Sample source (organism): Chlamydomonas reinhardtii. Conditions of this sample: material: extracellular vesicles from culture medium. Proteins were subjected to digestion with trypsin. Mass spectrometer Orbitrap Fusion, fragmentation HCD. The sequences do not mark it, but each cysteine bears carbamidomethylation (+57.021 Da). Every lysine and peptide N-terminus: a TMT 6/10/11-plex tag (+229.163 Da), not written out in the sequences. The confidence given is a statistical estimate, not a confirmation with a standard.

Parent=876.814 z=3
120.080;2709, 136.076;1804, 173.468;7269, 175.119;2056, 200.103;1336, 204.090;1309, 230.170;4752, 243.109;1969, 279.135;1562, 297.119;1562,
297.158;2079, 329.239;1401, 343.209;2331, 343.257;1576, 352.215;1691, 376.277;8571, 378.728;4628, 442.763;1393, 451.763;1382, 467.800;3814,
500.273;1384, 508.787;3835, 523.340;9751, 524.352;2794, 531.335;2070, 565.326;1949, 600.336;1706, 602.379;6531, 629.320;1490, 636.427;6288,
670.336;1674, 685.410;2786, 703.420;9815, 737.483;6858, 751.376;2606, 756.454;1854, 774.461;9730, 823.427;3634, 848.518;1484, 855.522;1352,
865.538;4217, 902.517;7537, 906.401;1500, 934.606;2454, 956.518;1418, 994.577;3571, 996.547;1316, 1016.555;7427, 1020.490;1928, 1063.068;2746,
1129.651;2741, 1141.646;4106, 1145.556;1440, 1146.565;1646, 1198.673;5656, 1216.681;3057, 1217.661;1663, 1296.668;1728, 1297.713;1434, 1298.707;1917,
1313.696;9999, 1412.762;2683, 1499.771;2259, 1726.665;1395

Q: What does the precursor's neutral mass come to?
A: Evaluating 3 × (m/z − 1.00728) gives 2627.420 Da.

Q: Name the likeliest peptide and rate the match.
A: VTTATAQNLSVN(deam)GFEQTLFK [firm]

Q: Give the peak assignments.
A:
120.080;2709 imm(F), 136.076;1804 none, 173.468;7269 none, 175.119;2056 none, 200.103;1336 int(AQ), 204.090;1309 none, 230.170;4752 intact tag, 243.109;1969 int(QN), 279.135;1562 none, 297.119;1562 none,
297.158;2079 none, 329.239;1401 b1, 343.209;2331 none, 343.257;1576 none, 352.215;1691 none, 376.277;8571 y1, 378.728;4628 none, 442.763;1393 none, 451.763;1382 none, 467.800;3814 none,
500.273;1384 none, 508.787;3835 none, 523.340;9751 y2, 524.352;2794 none, 531.335;2070 b3, 565.326;1949 none, 600.336;1706 none, 602.379;6531 b4, 629.320;1490 none, 636.427;6288 y3,
670.336;1674 none, 685.410;2786 b5-H2O, 703.420;9815 b5, 737.483;6858 y4, 751.376;2606 none, 756.454;1854 b6-H2O, 774.461;9730 b6, 823.427;3634 none, 848.518;1484 y5-NH3, 855.522;1352 none,
865.538;4217 y5, 902.517;7537 b7, 906.401;1500 none, 934.606;2454 none, 956.518;1418 none, 994.577;3571 y6, 996.547;1316 none, 1016.555;7427 b8, 1020.490;1928 none, 1063.068;2746 none,
1129.651;2741 b9, 1141.646;4106 y7, 1145.556;1440 none, 1146.565;1646 none, 1198.673;5656 y8, 1216.681;3057 b10, 1217.661;1663 none, 1296.668;1728 y9-NH3, 1297.713;1434 b11-H2O, 1298.707;1917 b11-NH3,
1313.696;9999 y9, 1412.762;2683 y10, 1499.771;2259 y11, 1726.665;1395 none